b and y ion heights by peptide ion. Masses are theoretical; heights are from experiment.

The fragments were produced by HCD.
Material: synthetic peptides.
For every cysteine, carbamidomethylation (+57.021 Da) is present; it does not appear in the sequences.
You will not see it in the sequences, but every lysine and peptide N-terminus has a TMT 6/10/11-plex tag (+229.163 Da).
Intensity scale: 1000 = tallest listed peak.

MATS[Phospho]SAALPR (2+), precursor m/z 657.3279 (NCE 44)
175.119 1000 y1; 272.172 940 y2; 361.211 860 b1; 385.256 200 y3; 432.248 650 b2
456.293 160 y4; 527.330 120 y5; 533.295 240 b3; 614.362 220 y6

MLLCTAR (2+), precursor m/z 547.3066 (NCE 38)
175.119 1000 y1; 246.156 120 y2; 347.204 90 y3; 361.211 440 b1; 474.295 550 b2
507.234 90 y4; 587.379 500 b3; 620.318 130 y5; 733.403 230 y6; 747.409 220 b4
848.457 160 b5; 919.494 100 b6

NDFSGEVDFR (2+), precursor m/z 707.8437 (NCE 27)
175.119 60 y1; 322.187 1000 y2; 344.213 30 b1; 459.240 140 b2; 536.283 50 y4
606.308 40 b3; 693.341 30 b4; 722.347 10 y6; 750.362 20 b5; 809.379 20 y7
879.405 110 b6; 956.447 100 y8; 978.473 50 b7; 1071.474 30 y9; 1093.500 750 b8
1240.568 30 b9

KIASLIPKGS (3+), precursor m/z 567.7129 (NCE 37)
294.218 100 b1^2+; 309.195 110 y4^2+; 350.760 110 b2^2+; 365.737 10 y5^2+; 386.278 200 b3^2+
429.794 560 b4^2+; 486.336 630 b5^2+; 520.329 100 y3; 542.878 340 b6^2+; 587.428 50 b1
617.382 1000 y4; 700.512 20 b2; 730.466 100 y5; 771.549 30 b3; 843.550 20 y6
858.581 90 b4; 930.582 60 y7; 971.665 120 b5; 1001.619 30 y8; 1084.749 90 b6
1114.703 20 y9

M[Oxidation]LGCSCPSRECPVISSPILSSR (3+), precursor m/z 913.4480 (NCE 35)
175.119 721 y1; 262.151 116 y2; 349.183 209 y3; 377.206 209 b1; 462.267 163 y4
490.290 47 b2; 672.404 349 y6; 707.342 93 b4; 759.436 256 y7; 792.335 140 b11^2+
800.927 93 y14^2+; 846.468 698 y8; 890.396 744 b13^2+; 892.970 419 y16^2+; 946.938 116 b14^2+
954.404 209 b6; 959.552 512 y9; 972.985 256 y17^2+; 990.454 93 b15^2+; 1016.501 256 y18^2+
1033.970 140 b16^2+; 1058.620 163 y10; 1096.516 163 y19^2+; 1125.027 791 y20^2+; 1139.038 93 b18^2+
1155.673 1000 y11; 1181.569 930 y21^2+; 1315.704 465 y12; 1444.746 209 y13